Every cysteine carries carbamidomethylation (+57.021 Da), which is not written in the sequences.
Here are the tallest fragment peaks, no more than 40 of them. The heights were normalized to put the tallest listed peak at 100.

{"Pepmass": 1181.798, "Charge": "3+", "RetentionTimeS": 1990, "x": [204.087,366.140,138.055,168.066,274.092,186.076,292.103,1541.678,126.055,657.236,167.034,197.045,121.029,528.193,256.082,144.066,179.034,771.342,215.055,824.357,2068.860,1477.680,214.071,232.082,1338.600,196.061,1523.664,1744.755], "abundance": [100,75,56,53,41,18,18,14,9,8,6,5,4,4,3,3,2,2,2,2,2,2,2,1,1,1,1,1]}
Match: no peptide assigned
Neutral mass: 3542.372 Da

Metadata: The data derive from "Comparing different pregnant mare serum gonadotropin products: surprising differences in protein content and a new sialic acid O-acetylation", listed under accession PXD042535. The biological source of the sample is Equus caballus. Conditions of this sample: material: pregnant mare serum gonadotropin product; product: company D. Digestion enzyme: trypsin. Note that the instrument was Q Exactive.